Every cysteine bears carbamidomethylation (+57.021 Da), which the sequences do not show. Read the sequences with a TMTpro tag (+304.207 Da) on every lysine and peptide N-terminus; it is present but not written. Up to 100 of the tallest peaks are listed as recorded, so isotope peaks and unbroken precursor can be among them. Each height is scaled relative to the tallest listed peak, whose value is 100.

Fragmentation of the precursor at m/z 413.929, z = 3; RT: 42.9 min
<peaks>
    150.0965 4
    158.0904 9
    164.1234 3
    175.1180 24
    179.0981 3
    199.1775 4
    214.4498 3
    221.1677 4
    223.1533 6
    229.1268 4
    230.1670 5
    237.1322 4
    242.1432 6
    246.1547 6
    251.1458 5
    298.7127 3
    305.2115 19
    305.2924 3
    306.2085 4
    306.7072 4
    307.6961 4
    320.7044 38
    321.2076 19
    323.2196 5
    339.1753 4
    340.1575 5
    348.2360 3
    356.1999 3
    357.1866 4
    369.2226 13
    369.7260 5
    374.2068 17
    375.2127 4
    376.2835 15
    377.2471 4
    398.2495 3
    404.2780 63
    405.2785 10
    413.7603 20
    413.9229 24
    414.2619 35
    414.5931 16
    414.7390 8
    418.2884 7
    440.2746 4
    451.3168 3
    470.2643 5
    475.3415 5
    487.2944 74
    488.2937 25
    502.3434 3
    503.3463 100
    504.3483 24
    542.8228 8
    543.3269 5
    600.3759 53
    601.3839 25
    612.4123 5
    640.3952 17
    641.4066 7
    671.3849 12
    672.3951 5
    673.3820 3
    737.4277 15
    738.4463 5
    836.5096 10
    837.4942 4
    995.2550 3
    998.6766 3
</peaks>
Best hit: VVHIIQAR [99%]
Mods: only the fixed ones | Monoisotopic mass: 1238.7784 Da | Share of listed intensity explained: 72% | Backbone bonds with an ion: 7 of 7 | Observed mass: 1238.765 Da | Residues whose order the peaks leave open: none
Peak annotations: y1 175.1180 | y2 246.1547 | y3 374.2068 | y4 487.2944 | y5 600.3759 | y6 737.4277 | y6++ 369.2226 | y7 836.5096 | b1 404.2780 | b2 503.3463 | b3 640.3952 | b3++ 320.7044 | b4++ 377.2471 | y1-NH3 158.0904 | y2-NH3 229.1268 | y3-H2O 356.1999 | y3-NH3 357.1866 | y3-NH3++ 179.0981 | y4-NH3 470.2643 | a1 376.2835 | a3 612.4123 | internal-HI-CO 223.1533 | internal-VH 237.1322 | internal-HI 251.1458 | cleaved tag 305.2115 | b3++ iso1 321.2076 | y6++ iso1 369.7260 | y3 iso1 375.2127 | b1 iso1 405.2785 | y4 iso1 488.2937 | b2 iso1 504.3483 | y5 iso1 601.3839

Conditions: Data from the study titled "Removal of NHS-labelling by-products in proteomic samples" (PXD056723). Organisms in this study: Homo sapiens and Bos taurus. Conditions of this sample: strain: Expi293; material: cell line tryptic peptides; treatment: Tris quench. Digestion protease: trypsin. Fragment spectra were generated by HCD and measured on Orbitrap Ascend.